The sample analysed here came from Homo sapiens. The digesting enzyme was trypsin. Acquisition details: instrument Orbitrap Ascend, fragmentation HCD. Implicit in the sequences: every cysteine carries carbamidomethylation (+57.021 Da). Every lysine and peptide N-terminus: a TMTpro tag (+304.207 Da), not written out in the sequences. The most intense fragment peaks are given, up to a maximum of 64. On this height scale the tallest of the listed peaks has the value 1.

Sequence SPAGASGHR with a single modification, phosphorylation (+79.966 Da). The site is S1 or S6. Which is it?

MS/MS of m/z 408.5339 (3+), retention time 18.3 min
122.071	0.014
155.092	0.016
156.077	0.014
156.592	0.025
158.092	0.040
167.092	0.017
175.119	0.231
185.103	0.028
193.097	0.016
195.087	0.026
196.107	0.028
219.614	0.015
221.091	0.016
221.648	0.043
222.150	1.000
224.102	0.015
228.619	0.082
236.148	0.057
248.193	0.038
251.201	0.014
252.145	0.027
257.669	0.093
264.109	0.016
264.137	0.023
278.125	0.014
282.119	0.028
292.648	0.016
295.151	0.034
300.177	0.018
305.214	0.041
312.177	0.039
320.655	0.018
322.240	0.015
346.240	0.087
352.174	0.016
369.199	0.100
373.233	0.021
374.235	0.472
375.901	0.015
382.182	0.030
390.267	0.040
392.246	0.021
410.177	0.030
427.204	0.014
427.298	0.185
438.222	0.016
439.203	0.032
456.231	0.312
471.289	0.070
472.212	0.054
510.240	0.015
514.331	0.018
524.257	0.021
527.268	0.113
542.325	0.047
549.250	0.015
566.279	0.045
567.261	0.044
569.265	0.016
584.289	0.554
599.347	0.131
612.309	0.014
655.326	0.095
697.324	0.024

Putting the modification on S1 matches y4 at 456.231, y5 at 527.268 and y6 at 584.289; putting it on S6 does not. S(ph)PAGASGHR, modified at S1.

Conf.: high
Fragment assignments: 584.289 is y6 | 456.231 is y4 | 175.119 is y1 | 599.347 is b4-H3PO4 | 527.268 is y5 | 369.199 is y3 | 655.326 is y7 | 228.619 is y4++ | 471.289 is b2-H3PO4 | 472.212 is b1 | 542.325 is b3-H3PO4 | 566.279 is y6-H2O | 567.261 is y6-NH3 | 305.214 is intact tag | 158.092 is y1-NH3 | 312.177 is y2 | 295.151 is y2-NH3 | 439.203 is y4-NH3 | 282.119 is internal-SGH | 185.103 is y3++ | 195.087 is internal-GH | 156.592 is y2++ | 697.324 is b4 | 264.137 is y5++ | 167.092 is internal-GH-CO | 352.174 is y3-NH3 | 264.109 is internal-SGH-H2O | 292.648 is y6++ | 569.265 is b2 | 438.222 is y4-H2O | 510.240 is y5-NH3 | 219.614 is y4-H2O++ | 612.309 is a3